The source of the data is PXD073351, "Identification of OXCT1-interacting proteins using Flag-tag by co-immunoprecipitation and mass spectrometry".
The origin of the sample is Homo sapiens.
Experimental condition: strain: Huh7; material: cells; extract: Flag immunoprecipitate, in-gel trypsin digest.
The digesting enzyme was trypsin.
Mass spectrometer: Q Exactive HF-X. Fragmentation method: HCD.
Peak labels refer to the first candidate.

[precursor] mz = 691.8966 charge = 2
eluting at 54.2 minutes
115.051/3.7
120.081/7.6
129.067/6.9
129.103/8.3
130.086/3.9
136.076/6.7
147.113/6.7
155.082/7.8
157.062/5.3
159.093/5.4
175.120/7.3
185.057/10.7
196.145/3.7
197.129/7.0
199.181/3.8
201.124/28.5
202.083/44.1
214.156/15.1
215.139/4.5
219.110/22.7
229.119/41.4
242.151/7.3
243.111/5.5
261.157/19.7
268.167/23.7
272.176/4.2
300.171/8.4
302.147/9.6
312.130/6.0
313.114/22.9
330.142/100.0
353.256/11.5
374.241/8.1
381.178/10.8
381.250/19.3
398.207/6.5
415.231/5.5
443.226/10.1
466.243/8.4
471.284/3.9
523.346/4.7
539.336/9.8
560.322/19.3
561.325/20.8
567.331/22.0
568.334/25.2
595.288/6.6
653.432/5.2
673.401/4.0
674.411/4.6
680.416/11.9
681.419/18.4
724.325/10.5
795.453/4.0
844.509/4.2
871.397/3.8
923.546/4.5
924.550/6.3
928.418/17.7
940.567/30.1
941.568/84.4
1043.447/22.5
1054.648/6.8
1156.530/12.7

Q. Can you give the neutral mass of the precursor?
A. The calculation (m/z − 1.00728) × 2 returns 1381.779 Da.

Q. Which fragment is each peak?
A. y1 147.11; y2 261.16; y3 374.24; y4 560.32; y5 673.40; y8 940.57; b2 202.08; b3 330.14; b4 443.23; y1-H2O 129.10; y1-NH3 130.09; y8-NH3 923.55; b2-NH3 185.06; b3-H2O 312.13; b3-NH3 313.11; a3 302.15; a4 415.23; int. IPG 268.17; int. IPGL 381.25; int. PGLIW 567.33; int. PGLIWI 680.42; imm(W) 159.09

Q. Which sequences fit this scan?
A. SNQIPGLIWINK (confidence 99%)

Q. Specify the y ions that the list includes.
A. y1, y2, y3, y4, y5 and y8.

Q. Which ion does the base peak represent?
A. At m/z 330.142: b3, corresponding to the first 3 residues (SNQ), charge 1+.

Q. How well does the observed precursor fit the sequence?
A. A theoretical m/z of 691.8932 puts the error at +5.0 ppm.

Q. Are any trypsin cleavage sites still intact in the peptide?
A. None present.